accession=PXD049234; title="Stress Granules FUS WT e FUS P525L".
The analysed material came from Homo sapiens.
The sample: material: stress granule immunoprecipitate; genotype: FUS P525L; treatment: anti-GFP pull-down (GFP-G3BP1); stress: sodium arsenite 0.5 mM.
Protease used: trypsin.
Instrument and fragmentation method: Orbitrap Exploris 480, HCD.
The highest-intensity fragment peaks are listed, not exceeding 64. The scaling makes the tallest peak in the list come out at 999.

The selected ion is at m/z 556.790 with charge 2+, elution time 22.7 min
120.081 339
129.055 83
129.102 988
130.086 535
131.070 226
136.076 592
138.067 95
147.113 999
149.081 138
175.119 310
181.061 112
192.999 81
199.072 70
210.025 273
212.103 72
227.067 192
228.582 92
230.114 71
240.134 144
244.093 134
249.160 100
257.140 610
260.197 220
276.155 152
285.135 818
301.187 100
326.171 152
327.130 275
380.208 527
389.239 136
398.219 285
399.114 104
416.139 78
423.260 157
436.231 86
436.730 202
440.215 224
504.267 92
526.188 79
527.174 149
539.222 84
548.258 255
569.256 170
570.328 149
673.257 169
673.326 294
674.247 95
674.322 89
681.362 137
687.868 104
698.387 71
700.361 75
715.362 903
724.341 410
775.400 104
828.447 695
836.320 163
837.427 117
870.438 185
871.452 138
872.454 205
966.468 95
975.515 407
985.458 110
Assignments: y1 at 147.113 | y2 at 276.155 | y3 at 389.239 | y4 at 504.267 | y6 at 715.362 | y7 at 828.447 | y8 at 975.515 | b2 at 285.135 | b3 at 398.219 | b6 at 724.341 | b7 at 837.427 | b8 at 966.468 | y1-H2O at 129.102 | y1-NH3 at 130.086 | b3-H2O at 380.208 | a2 at 257.140 | internal-PN at 212.103 | internal-PND at 327.130 | internal-LPND at 440.215 | internal-PNDLE at 569.256 | imm. F at 120.081
First choice: HFLPNDLEK
Confidence: 99%
Molecular formula: C51H77N13O15
Monoisotopic mass: 1111.5662 Da
Explained intensity: 58%
Cleavages seen: 7 of 8
Measured neutral mass: 1111.565 Da
Order not fixed by the main ion series: P4-N5